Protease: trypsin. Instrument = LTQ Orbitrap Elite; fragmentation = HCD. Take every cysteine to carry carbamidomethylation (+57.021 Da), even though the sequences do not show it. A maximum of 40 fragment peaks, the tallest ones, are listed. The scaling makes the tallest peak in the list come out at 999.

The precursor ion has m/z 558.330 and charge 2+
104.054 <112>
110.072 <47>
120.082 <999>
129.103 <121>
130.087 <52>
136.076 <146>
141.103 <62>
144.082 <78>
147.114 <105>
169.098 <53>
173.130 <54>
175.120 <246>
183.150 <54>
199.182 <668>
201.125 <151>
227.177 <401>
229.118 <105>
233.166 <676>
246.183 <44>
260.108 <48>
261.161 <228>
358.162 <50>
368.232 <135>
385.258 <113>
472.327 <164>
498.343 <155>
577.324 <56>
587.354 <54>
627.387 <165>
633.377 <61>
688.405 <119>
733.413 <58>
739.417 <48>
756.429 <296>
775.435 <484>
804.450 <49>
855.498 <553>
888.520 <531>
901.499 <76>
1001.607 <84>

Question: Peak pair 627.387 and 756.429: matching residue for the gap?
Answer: The gap amounts to 129.042; the matching residue is glutamate (E) at residue mass 129.043.

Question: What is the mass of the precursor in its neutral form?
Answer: The expression (m/z − 1.00728) × 2 evaluates to 1114.645 Da.

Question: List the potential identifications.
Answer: FIVEELPIR (confident)

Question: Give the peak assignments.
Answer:
  175.12 y1
  385.26 y3
  498.34 y4
  627.39 y5
  756.43 y6
  855.50 y7
  261.16 b2
  368.23 y3-17
  233.17 a2
  201.13 VE-28 internal
  229.12 VE internal
  358.16 VEE internal
  120.08 immonium F